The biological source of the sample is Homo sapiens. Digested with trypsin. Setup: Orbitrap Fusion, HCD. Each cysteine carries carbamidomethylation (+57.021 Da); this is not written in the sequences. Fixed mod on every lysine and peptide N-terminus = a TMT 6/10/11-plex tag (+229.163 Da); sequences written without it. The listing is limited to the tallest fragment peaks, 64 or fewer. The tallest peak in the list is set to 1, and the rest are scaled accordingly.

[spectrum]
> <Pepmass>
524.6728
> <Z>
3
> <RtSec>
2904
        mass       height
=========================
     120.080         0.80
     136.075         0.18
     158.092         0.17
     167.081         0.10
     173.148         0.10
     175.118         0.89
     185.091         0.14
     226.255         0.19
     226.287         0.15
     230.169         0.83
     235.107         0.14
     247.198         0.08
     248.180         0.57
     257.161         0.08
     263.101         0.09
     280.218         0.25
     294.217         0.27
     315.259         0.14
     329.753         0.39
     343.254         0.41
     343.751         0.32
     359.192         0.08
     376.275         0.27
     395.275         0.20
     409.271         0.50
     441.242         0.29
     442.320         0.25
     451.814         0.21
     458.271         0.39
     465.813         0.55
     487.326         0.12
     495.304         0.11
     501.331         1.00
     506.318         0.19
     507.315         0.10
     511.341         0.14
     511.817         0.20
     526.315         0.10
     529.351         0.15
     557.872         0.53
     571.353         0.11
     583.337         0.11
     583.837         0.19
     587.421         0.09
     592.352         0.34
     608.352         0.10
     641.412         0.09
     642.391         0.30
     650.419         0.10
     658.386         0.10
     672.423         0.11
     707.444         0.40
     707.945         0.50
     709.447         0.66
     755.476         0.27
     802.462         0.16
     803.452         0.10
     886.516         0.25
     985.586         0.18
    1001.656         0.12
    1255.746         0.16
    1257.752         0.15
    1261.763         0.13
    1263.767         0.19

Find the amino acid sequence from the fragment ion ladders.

Charge 3+ and m/z 524.6728 put the neutral mass of the precursor at 1570.997 Da.

y ladder, starting at 19.018 for water plus a proton, read from the C-terminus:
y1 175.118: +156.100 = R
y 458.271: +283.153 = a gap that this step does not resolve
y 571.353: +113.082 = L/I
y 642.391: +71.038 = A
y 755.476: +113.085 = L/I
y 886.516: +131.040 = M
y 985.586: +99.070 = V
Step from the last y ion to MH+: 586.42 = K(+229.16) with the terminal +229.16

b series, read from the N-terminus, beginning at a proton (1.007):
b1 587.421: +586.414 = K(+229.16) with the terminal +229.16
b 1001.656: +414.235 = a gap that this step does not resolve

Result: KVMLAL[283.153]R, incomplete where a mass is shown. L is written for L/I.

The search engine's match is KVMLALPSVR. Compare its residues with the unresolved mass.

283.153 Da is PSV, whose residues add up to 283.153.
Its calculated mass is 1571.000 Da, and the precursor gives 1570.997.

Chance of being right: 99%
Fragment ions:
- y1 +R, 175.118
- y4 +PSV, 458.271
- y5 +L, 571.353
- y6 +A, 642.391
- y7 +L, 755.476
- y8 +M, 886.516
- y9 +V, 985.586
- b1 +K, 587.421
- b1^2, 294.217
- b2^2 +V, 343.751
- b3^2 +M, 409.271
- b4^2 +L, 465.813
- b5 +A, 1001.656
- b5^2, 501.331
- b6^2 +L, 557.872
- y1-NH3, 158.092
- y2-NH3, 257.161
- y4-NH3, 441.242
- cleaved tag, 230.169